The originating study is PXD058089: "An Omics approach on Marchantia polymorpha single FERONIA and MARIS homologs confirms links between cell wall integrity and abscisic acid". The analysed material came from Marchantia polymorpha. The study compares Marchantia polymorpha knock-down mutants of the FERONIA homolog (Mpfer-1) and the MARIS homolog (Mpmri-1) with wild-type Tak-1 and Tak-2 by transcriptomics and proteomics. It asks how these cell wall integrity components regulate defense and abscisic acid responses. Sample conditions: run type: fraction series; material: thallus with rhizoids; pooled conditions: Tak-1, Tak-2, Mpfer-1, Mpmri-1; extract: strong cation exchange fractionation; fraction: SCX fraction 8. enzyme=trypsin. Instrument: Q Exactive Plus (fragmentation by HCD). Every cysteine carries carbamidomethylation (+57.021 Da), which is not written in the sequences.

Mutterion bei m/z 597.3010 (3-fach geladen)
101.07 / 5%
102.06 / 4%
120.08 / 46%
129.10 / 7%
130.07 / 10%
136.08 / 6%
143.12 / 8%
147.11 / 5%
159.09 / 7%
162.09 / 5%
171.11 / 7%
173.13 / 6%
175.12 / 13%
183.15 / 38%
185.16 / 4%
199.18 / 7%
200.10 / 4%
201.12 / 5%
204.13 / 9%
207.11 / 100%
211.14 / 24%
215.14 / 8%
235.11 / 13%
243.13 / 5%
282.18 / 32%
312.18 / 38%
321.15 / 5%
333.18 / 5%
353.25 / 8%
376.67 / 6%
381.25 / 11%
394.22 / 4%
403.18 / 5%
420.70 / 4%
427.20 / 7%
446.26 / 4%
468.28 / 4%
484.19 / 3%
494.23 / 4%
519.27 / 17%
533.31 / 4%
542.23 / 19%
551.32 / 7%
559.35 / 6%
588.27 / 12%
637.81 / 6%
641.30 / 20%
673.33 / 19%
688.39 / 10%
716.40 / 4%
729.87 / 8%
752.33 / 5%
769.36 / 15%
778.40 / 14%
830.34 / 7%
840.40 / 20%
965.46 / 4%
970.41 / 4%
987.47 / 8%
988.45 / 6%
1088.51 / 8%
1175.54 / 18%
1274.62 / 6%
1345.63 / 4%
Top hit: SFPLAVSTFAQVDDHR (confidence 99%)
Mods: none | Chemical formula: C80H120N22O25 | Calculated monoisotopic mass: 1788.8795 Da | Intensity explained: 77% | Bond coverage: 14 of 15 | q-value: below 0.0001 | Protein match: Uncharacterized protein (AXG93_2834s1230, A0A176WH27) | Protein positions: 10-25 | Measured neutral mass: 1788.881 Da | Residues whose order the peaks leave open: S1-F2
Assigned peaks:
101.07  Q immonium
120.08  F immonium
143.12  AV-CO internal
171.11  AV internal
175.12  y1
183.15  PL-CO internal
200.10  AQ internal
207.11  a2
211.14  PL internal
235.11  b2
282.18  PLA internal
312.18  y2
321.15  y5²⁺
376.67  y6-NH3²⁺
381.25  PLAV internal
420.70  y7²⁺
427.20  y3
468.28  PLAVS internal
494.23  y8²⁺
519.27  y14³⁺
542.23  y4
588.27  y10²⁺
637.81  y11²⁺
641.30  y5
673.33  y12²⁺
729.87  y13²⁺
752.33  y6-NH3
769.36  y6
778.40  y14²⁺
840.40  y7
987.47  y8
1088.51  y9
1175.54  y10
1274.62  y11
1345.63  y12